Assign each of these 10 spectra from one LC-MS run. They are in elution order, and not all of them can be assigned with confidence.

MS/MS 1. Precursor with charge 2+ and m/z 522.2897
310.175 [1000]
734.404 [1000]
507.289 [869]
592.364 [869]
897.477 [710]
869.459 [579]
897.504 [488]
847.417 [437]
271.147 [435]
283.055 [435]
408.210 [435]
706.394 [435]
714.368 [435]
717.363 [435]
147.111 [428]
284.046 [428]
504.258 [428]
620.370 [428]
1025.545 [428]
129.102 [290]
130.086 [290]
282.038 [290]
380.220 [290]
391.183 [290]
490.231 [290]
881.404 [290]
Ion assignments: 129.10: y1-H2O+ | 130.09: y1-NH3+ | 147.11: y1+ | 271.15: b2+ | 310.18: y2+ | 380.22: a3+ | 391.18: b3-NH3+ | 408.21: b3+ | 507.29: b4+ | 592.36: a5+ | 620.37: b5+ | 734.40: b6+ | 897.48: b7+
Matches: {"RNHVLNYK": "fairly high"}
Molecular formula: C46H74N16O12
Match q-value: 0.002

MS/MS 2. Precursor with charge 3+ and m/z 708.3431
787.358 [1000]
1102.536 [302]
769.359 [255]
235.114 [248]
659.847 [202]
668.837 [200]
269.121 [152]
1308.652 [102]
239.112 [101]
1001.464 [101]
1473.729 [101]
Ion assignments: 239.11: internal-HT | 269.12: b2-NH3+ | 668.84: b11++ | 769.36: b6-H2O+ | 787.36: b6+ | 1102.54: y10+ | 1473.73: b12+
Matches: {"ERKEEDPHTTLHETASSR": "low"}

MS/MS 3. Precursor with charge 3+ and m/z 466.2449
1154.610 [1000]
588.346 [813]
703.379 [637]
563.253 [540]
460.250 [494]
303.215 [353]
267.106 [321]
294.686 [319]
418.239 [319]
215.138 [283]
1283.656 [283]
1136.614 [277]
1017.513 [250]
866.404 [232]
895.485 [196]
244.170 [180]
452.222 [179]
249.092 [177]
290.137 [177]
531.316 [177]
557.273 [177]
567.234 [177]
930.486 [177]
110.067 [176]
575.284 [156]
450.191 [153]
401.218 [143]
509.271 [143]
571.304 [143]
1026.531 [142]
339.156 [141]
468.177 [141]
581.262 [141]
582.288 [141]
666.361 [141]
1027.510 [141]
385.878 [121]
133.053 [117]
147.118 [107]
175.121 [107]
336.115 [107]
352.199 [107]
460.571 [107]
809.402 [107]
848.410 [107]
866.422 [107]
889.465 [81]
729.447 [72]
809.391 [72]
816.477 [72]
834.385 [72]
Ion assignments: 215.14: a2+ | 303.22: y2+ | 352.20: a3+ | 401.22: y3-NH3+ | 418.24: y3+ | 460.25: prec-H2O+++ | 460.57: prec-NH3+++ | 509.27: y9++ | 531.32: y4+ | 563.25: b5-H2O+ | 581.26: b5+ | 588.35: y5+ | 703.38: y6+ | 809.39: b7+ | 866.40: b8+ | 930.49: y8+ | 1017.51: y9+ | 1154.61: y10+ | 1283.66: y11+
Matches: {"IEHSNLDGLDRK": "high"}
Molecular formula: C58H97N19O21
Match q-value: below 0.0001

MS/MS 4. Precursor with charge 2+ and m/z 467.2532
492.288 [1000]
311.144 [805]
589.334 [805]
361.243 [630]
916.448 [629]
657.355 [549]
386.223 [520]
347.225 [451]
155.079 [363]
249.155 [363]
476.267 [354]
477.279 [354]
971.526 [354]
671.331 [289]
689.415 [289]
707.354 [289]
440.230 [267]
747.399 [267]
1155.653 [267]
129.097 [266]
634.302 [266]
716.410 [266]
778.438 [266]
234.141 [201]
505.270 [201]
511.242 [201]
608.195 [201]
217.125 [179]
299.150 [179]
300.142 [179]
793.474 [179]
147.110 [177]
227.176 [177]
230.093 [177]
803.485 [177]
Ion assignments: nothing assigned
Matches: no reliable match

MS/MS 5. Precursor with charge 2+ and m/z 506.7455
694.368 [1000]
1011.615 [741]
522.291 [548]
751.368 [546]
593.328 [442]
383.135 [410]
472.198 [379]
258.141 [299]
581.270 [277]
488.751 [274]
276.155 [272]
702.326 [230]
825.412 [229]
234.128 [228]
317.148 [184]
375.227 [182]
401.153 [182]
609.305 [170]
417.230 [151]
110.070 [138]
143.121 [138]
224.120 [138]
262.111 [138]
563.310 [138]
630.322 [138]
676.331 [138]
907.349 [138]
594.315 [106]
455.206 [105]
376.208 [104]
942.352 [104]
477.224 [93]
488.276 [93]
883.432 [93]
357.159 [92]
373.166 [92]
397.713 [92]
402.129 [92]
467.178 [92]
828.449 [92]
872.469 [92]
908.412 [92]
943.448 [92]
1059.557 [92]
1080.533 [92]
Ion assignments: nothing assigned
Matches: unknown

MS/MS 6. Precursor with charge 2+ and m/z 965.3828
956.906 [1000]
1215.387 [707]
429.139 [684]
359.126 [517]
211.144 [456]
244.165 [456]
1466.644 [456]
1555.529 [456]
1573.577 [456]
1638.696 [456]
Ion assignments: 211.14: internal-LP | 244.17: y2+ | 429.14: b3+ | 1215.39: b10+ | 1555.53: b13-H2O+ | 1638.70: y14+
Matches: {"C[Carbamidomethyl]MHGGSC[Carbamidomethyl]YFDENDLPK": "fairly high"}
Molecular formula: C80H116N22O28S3
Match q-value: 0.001

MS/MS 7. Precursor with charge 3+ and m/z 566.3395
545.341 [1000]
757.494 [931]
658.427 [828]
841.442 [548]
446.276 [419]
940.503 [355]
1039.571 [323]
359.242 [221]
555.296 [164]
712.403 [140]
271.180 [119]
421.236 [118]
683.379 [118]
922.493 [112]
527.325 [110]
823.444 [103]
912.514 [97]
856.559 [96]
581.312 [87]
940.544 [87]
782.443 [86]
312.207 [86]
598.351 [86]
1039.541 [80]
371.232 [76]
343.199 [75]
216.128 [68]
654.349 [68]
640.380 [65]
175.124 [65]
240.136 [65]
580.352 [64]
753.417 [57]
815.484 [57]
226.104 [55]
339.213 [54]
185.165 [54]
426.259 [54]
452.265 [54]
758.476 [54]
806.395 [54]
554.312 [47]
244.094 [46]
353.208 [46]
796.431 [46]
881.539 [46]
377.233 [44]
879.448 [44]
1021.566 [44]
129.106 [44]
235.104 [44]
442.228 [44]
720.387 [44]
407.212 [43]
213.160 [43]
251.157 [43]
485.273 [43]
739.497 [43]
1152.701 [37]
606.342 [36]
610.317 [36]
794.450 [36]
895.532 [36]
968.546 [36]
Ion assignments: nothing assigned
Matches: unknown

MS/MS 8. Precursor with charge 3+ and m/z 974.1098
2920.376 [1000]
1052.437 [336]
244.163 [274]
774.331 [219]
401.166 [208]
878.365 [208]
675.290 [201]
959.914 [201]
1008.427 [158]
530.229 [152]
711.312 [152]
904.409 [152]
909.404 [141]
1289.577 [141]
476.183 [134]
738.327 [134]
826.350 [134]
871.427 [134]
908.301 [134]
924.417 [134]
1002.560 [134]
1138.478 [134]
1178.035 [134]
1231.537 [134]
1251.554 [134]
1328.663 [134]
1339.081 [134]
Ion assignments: 244.16: y2+ | 401.17: b4-H2O+ | 476.18: internal-QTMD | 774.33: b7+ | 871.43: y8-H2O+ | 878.37: b15++ | 959.91: b16++ | 1052.44: b9+ | 1178.04: y20++ | 1251.55: y21++ | 1328.66: y11+ | 1339.08: b23++
Matches: {"TDTTFHAYDSHTNTYYLQTMDAVPK": "fairly high"}
Molecular formula: C129H186N32O44S
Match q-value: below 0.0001

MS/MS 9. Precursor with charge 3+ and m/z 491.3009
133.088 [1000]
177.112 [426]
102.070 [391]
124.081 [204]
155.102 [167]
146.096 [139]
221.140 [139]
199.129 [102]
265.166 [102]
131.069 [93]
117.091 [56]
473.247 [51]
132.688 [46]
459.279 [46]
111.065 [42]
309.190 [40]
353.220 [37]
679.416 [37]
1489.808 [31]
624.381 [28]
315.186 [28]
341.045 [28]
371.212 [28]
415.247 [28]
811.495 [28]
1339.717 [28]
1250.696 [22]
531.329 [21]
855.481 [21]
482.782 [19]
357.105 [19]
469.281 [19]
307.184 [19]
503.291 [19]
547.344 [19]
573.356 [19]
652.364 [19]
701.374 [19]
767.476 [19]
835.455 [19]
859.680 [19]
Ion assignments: nothing assigned
Matches: unassigned

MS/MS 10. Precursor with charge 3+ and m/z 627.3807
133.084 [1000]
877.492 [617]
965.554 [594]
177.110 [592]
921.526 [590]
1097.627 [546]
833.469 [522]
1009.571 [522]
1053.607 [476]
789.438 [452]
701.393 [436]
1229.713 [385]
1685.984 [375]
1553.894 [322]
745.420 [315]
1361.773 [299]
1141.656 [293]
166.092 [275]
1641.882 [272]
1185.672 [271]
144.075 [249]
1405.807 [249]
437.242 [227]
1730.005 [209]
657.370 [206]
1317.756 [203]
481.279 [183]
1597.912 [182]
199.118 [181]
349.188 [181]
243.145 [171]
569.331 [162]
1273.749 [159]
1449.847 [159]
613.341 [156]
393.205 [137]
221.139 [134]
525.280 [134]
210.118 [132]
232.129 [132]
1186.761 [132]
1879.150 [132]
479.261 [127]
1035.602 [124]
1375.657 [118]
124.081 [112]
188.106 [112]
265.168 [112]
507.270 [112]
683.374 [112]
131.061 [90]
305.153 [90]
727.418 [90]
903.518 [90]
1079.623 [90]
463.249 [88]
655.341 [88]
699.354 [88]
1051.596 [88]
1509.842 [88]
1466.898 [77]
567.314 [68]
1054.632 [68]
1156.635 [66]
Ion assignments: nothing assigned
Matches: no confident match

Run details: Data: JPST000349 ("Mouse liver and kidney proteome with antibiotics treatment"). The analysed material came from Mus musculus. Peptides were produced with trypsin as the protease. Instrument used: TripleTOF 5600.